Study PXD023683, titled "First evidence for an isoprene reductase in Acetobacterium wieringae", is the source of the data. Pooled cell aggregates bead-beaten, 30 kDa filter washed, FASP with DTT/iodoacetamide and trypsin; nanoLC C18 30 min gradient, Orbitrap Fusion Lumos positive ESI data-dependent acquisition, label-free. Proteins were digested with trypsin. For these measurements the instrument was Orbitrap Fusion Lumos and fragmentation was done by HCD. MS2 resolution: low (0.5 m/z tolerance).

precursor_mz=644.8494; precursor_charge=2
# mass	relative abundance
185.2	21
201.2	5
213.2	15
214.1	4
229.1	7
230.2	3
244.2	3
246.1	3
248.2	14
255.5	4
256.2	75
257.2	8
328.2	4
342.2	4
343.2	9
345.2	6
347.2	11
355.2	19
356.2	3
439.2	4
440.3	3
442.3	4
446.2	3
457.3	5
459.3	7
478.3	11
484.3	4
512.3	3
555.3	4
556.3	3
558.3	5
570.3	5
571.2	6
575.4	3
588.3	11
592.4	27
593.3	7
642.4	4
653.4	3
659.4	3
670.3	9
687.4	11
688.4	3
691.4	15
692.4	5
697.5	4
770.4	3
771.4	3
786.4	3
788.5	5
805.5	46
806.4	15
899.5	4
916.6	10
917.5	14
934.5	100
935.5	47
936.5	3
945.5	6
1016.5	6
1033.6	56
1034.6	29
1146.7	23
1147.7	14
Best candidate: (+43.01)-VLVENVNMVTK
Estimated probability: 0.80
Fragment ions: 248.2: y(2) | 256.2: b(2) | 347.2: y(3) | 355.2: b(3) | 356.2: b(3)+i | 478.3: y(4) | 484.3: b(4) | 575.4: y(5)-NH3 | 592.4: y(5) | 593.3: y(5)+i | 691.4: y(6) | 692.4: y(6)+i | 697.5: b(6) | 788.5: y(7)-NH3 | 805.5: y(7) | 806.4: y(7)+i | 916.6: y(8)-H2O | 917.5: y(8)-NH3 | 934.5: y(8) | 935.5: y(8)+i | 1016.5: y(9)-NH3 | 1033.6: y(9) | 1034.6: y(9)+i | 1146.7: y(10) | 1147.7: y(10)+i